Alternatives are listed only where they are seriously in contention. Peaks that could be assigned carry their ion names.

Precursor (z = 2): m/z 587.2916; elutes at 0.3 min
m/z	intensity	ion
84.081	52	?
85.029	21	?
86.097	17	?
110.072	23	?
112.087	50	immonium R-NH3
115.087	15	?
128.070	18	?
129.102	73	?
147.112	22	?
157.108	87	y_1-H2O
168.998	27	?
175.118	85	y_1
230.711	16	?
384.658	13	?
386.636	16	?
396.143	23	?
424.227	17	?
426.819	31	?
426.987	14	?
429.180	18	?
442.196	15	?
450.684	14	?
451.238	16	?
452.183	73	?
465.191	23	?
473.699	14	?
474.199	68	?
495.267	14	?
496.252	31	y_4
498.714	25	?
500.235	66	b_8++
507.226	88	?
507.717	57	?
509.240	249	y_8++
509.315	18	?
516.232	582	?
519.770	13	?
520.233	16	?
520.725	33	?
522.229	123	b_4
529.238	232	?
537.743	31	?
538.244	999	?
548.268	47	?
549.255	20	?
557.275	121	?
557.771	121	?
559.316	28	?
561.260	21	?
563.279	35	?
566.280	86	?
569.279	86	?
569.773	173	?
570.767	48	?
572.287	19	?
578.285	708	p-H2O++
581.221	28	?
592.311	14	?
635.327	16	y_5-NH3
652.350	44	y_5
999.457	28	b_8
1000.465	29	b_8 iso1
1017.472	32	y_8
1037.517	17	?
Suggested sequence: RYSDRFSSR
Estimated probability: 0.90
Modifications: none | Calculated mass: 1172.5687 Da | Precursor error: -0.0 ppm | Species: Homo sapiens | Precursor neutral mass: 1172.569 Da

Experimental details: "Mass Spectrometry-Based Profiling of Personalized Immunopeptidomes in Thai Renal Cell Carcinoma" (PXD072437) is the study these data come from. Sample source (organism): Homo sapiens. Sample preparation did not include digestion with a protease. Data were collected on Q Exactive HF.